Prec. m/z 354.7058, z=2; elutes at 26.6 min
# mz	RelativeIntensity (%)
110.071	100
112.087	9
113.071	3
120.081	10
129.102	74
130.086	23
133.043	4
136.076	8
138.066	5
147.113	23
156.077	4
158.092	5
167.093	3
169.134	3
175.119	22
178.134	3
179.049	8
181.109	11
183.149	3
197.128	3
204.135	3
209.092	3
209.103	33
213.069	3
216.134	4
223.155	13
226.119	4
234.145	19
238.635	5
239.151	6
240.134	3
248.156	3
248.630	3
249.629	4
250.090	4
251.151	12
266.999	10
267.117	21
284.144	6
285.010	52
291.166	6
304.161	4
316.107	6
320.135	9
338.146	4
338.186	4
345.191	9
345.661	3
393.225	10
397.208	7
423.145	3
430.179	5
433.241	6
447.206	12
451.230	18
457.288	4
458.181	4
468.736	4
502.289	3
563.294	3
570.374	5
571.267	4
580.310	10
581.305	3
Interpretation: KFAASGK
Conf.: 70%
Observed mass: 707.397 Da
Explained peaks: 147.113 y(1), 204.135 y(2), 291.166 y(3), 433.241 y(5), 580.310 y(6), 129.102 y(1)-H2O, 130.086 y(1)-NH3, 120.081 imm. F

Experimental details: Proteolysis: trypsin. The instrument in this experiment was Orbitrap Exploris 480; ions were fragmented by HCD.